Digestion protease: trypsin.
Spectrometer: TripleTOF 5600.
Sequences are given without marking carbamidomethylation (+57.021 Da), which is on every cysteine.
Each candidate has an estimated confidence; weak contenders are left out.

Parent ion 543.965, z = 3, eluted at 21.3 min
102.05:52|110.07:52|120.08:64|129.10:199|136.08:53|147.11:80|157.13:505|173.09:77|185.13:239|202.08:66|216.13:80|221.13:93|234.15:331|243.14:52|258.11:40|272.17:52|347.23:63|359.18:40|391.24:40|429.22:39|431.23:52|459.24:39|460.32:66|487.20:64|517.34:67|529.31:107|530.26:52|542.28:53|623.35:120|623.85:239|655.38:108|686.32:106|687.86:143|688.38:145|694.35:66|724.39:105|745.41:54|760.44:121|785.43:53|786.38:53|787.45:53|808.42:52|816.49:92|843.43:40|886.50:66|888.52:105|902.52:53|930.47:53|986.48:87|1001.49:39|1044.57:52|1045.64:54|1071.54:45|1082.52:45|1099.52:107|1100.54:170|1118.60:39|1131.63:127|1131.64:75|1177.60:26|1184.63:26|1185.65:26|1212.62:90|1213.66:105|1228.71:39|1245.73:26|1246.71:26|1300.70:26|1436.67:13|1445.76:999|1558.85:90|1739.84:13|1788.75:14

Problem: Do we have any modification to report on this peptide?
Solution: Negative.

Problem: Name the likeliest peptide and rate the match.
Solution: ALAENSGVKGNELISK (confidence 99%)

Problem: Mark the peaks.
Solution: 147.11 [y1 +K], 234.15 [y2 +S], 347.23 [y3 +I], 460.32 [y4 +L], 888.52 [y8], 1131.64 [y11 +SGV], 623.35 [y12^2 +N], 687.86 [y13^2 +E], 1445.76 [y14 +A], 1558.85 [y15 +L], 185.13 [b2 +AL], 129.10 [y1-H2O], 216.13 [y2-H2O], 157.13 [a2], 202.08 [internal NS], 102.05 [imm. E]

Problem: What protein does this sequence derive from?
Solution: T-complex protein 1 subunit theta (LOC109097668, A0A8C1GJR6), residues 451 to 466 (other genes whose proteins hold it: 5).